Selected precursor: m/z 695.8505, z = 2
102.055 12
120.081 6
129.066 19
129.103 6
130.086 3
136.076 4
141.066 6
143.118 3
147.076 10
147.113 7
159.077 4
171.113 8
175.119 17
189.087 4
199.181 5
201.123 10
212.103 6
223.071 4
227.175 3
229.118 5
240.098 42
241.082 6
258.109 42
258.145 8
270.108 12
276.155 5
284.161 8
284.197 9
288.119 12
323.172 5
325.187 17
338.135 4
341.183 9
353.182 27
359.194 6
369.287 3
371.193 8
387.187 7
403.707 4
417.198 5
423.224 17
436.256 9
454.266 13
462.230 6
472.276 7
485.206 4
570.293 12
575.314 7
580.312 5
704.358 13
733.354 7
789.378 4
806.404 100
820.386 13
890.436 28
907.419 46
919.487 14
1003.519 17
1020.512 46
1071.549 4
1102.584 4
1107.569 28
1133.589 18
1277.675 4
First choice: EQILSSYFFEK - confident
Chemical formula: C66H95N13O20 | Calculated mass: 1389.6816 Da | Explained intensity: 45% | Cleavages seen: 9 of 10 | Residues whose order the peaks leave open: E1-Q2
Peak annotations:
102.055  a1
120.081  Imm-F
129.103  y1-H2O
130.086  y1-NH3
136.076  Imm-Y
147.113  y1
199.181  int(IL-CO)
201.123  int(LS)
227.175  int(IL)
240.098  b2-H2O
241.082  b2-NH3
258.109  b2
258.145  y2-H2O
276.155  y2
338.135  int(SSY)
353.182  b3-H2O
371.193  b3
423.224  y3
485.206  int(SSYF)
570.293  y4
733.354  y5
820.386  y6
907.419  y7
1020.512  y8
1133.589  y9
Probable co-eluting peptide: GTEVLWEITADR, 2+, precursor 695.35. Ions: b2 159.077, y1 175.119, b3 288.119, b4 387.187, y4 462.230, y5 575.314, y6 704.358, y7 890.436, y8 1003.519, y9 1102.584

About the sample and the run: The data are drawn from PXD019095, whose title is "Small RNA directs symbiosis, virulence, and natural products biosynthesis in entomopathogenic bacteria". The sample is from Photorhabdus laumondii. The proteins underwent trypsin digestion. The experiment used Q Exactive as its mass spectrometer.